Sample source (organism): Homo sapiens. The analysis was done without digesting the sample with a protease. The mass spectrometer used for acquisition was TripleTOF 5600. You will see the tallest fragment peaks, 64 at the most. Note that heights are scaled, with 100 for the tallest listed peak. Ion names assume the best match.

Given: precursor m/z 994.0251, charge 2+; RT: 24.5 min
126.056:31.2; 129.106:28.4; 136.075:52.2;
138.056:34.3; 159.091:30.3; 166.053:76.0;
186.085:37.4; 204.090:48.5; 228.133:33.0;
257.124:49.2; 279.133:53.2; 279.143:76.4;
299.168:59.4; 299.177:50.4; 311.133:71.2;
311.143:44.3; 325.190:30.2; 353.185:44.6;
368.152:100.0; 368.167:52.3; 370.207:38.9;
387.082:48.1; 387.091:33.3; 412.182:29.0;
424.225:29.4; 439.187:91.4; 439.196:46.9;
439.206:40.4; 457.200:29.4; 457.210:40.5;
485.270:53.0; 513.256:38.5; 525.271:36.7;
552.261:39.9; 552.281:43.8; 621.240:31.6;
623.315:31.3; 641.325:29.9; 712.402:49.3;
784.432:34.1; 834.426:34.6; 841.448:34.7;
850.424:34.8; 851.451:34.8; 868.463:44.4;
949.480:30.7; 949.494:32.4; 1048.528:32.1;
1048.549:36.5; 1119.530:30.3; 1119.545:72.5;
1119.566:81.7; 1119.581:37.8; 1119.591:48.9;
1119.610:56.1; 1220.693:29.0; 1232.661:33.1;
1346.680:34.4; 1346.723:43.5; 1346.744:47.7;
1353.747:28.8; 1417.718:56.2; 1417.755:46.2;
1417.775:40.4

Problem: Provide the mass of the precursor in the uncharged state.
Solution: 1986.036 Da, obtained as 2 × (m/z − 1.00728).

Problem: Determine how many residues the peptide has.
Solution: 19 residues long.

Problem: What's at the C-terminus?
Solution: Methionine, written M.

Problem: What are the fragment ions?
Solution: {"b4-H2O": 368.152, "y10": 1119.566, "y1": 166.053, "b3-H2O": 311.133, "int(LAN)": 299.168, "y13": 1417.718, "y2": 279.133, "int(AQG)": 257.124, "b5-H2O": 439.196, "b9": 868.463, "b6-H2O": 552.281, "int(QGAL)": 370.207, "b9-H2O": 850.424, "y7": 834.426, "y12": 1346.680, "y11": 1232.661, "y9": 1048.528, "b7-H2O": 623.315, "y8": 949.480, "b7": 641.325, "b5": 457.200}

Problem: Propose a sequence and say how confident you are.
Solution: EAQGALANIAVDKANLEIM[Oxidation]
Probability: 99%

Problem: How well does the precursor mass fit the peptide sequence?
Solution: Using the theoretical m/z of 994.0119, one obtains an error of +13.3 ppm.

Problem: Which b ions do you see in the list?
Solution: b5, b7 and b9.